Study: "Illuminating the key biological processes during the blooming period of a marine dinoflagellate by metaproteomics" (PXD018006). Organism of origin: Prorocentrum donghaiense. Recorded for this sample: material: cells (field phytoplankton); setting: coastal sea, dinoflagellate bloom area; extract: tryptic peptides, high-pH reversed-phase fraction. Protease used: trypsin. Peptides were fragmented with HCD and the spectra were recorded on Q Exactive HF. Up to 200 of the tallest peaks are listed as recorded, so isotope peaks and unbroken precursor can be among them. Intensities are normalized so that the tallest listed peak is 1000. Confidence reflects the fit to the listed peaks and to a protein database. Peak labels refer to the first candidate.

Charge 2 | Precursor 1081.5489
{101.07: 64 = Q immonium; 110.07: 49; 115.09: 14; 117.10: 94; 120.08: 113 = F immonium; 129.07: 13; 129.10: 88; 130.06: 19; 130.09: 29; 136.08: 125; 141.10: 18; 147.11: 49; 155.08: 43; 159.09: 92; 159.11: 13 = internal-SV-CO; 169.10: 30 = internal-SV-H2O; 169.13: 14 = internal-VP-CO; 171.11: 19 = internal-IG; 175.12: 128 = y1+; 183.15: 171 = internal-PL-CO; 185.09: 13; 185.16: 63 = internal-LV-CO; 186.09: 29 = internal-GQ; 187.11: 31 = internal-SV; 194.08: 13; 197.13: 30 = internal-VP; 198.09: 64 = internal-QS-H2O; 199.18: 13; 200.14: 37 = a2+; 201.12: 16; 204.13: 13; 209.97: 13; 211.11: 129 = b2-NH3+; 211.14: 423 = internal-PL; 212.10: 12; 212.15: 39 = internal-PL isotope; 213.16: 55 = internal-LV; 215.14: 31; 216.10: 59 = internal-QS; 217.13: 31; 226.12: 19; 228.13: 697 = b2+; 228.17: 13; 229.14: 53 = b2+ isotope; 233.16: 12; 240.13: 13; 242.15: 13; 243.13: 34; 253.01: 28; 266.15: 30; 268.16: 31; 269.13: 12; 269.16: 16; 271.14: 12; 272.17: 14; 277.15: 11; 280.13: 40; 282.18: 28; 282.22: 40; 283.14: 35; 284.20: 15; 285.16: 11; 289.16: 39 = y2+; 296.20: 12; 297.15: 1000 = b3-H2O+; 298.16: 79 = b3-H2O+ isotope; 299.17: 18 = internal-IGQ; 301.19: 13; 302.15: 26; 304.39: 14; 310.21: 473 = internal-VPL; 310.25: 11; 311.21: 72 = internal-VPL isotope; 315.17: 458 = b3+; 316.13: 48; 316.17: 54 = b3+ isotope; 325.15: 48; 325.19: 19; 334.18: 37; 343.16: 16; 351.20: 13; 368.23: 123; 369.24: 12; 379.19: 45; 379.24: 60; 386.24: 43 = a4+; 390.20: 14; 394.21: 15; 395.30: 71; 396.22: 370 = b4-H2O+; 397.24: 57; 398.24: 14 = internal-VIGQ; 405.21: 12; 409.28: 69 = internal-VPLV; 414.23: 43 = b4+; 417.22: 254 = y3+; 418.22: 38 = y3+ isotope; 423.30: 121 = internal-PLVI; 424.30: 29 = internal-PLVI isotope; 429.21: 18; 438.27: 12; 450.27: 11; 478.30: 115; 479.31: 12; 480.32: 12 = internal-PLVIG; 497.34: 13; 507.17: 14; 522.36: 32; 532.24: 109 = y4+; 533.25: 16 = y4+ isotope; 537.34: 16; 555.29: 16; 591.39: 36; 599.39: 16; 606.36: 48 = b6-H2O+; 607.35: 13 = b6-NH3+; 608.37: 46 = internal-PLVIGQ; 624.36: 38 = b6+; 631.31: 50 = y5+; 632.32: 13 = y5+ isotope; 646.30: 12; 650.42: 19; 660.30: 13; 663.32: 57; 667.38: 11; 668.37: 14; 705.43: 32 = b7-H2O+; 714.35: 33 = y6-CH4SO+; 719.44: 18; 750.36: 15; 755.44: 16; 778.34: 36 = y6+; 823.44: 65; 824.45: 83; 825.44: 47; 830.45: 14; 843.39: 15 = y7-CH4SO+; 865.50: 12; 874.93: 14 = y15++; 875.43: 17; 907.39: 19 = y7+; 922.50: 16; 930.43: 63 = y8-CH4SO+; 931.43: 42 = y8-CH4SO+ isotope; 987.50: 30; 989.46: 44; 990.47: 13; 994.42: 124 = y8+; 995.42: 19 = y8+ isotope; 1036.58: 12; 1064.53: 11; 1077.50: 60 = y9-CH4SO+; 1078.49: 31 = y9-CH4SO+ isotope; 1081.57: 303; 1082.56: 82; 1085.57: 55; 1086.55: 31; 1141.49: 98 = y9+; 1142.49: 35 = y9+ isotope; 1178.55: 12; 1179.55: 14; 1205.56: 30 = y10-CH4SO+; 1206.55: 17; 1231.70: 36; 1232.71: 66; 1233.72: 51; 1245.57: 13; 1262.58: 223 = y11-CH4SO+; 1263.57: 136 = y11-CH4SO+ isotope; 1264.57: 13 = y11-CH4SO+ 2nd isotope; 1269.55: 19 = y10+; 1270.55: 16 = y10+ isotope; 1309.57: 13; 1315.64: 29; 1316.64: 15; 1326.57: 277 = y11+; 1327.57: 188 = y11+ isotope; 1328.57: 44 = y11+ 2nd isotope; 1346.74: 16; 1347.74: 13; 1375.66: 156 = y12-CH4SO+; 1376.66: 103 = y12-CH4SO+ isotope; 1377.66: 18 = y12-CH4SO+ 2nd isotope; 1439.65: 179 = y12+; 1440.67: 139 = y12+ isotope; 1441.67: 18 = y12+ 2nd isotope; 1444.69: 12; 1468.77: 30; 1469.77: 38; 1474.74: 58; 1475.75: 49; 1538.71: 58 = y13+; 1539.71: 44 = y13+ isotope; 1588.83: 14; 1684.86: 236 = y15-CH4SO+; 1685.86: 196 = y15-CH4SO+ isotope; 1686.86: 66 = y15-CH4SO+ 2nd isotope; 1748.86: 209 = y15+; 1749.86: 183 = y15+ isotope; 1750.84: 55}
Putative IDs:
1. VQSVPLVIGQFSEM(ox)VDQNR: 99%
Mass error: -0.2 ppm
Intensity explained: 70%
Bond coverage: 16 of 18
From protein: AAA+ ATPase domain-containing protein (PCOR1329_LOCUS32824, A0ABN9SV23)
Residues the ladder does not order: V1-Q2, P5-L6